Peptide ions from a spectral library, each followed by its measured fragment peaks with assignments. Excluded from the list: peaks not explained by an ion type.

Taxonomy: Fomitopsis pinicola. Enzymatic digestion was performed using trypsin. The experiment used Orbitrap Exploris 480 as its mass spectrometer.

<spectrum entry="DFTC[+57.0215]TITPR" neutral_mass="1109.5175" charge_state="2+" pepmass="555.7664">
<mz_values>120.081 175.119 235.108 255.146 263.104 373.219 587.354 747.382 848.431</mz_values>
<intensity_values>43 39 100 22 31 27 57 54 61</intensity_values>
<label>"immonium F" "y_1" "a_2" "y_2-NH3" "b_2" "y_3" "y_5" "y_6" "y_7"</label>
</spectrum>
Match confidence: 99%

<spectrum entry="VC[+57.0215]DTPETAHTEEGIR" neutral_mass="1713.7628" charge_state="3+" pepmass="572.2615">
<mz_values>133.043 175.120 199.108 217.082 227.103 232.111 260.107 276.065 310.141 328.151 345.226 377.113 421.214 507.255 507.756 603.307 611.297 620.303 670.830 704.355 719.336 728.338 808.350 808.855 841.413 912.453 1013.517 1142.547 1239.596</mz_values>
<intensity_values>17 24 11 9 21 21 19 34 11 15 9 19 15 10 10 16 21 100 19 40 12 8 12 14 49 35 26 18 42</intensity_values>
<label>"immonium C(cam)" "y_1" "int. TP" "int. DT" "int. PE" "a_2" "b_2" "int. C[+57.0215]D" "int. TPE-H2O" "int. TPE" "y_3" "int. C[+57.0215]DT" "y_7++" "y_9++" "y_9++ isotope" "y_5" "y_11-H2O++" "y_11++" "y_12++" "y_6" "y_13-H2O++" "y_13++" "y_14++" "y_14++ isotope" "y_7" "y_8" "y_9" "y_10" "y_11"</label>
</spectrum>
Match confidence: 99%

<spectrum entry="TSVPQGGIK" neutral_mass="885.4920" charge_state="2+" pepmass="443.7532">
<mz_values>129.102 130.086 147.113 161.092 171.076 189.087 270.143 300.183 374.237 453.243 502.301 599.349 698.418</mz_values>
<intensity_values>67 20 55 18 12 24 16 11 12 8 8 100 14</intensity_values>
<label>"y_1-H2O" "y_1-NH3" "y_1" "a_2" "b_2-H2O" "b_2" "b_3-H2O" "y_6++" "y_4" "int. PQGGI" "y_5" "y_6" "y_7"</label>
</spectrum>
Match confidence: 99%

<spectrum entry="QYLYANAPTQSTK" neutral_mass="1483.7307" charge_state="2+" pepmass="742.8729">
<mz_values>136.075 264.135 274.118 292.128 388.188 405.214 661.352 732.393 846.426 900.455 917.460 1080.534 1193.620</mz_values>
<intensity_values>91 100 36 66 38 55 98 47 48 25 93 72 34</intensity_values>
<label>"immonium Y" "a_2" "b_2-H2O" "b_2" "b_3-NH3" "b_3" "y_6" "y_7" "y_8" "y_9-NH3" "y_9" "y_10" "y_11"</label>
</spectrum>
Match confidence: 99%

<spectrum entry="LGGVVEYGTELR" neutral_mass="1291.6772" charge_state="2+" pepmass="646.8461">
<mz_values>175.122 228.135 575.326 738.382 867.421 966.485</mz_values>
<intensity_values>36 56 28 65 100 98</intensity_values>
<label>"y_1" "b_3" "y_5" "y_6" "y_7" "y_8"</label>
</spectrum>
Match confidence: 99%

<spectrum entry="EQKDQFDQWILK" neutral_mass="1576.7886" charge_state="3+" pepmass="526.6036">
<mz_values>120.081 129.102 130.086 147.113 159.092 240.098 244.093 260.197 263.103 272.175 300.170 315.144 373.282 430.171 483.219 500.247 559.358 594.256 611.279 670.391 687.426 802.445 873.376</mz_values>
<intensity_values>100 41 22 42 31 10 14 35 6 8 5 6 15 13 21 15 16 8 22 12 13 22 5</intensity_values>
<label>"immonium F" "y_1-H2O" "y_1-NH3" "y_1" "immonium W" "b_2-H2O" "int. DQ" "y_2" "int. FD" "int. WI-CO" "int. WI" "b_5++" "y_3" "int. DQW" "b_4-H2O" "int. QKDQ" "y_4" "b_9-H2O++" "b_5-H2O" "y_5-NH3" "y_5" "y_6" "b_7-H2O"</label>
</spectrum>
Match confidence: 99%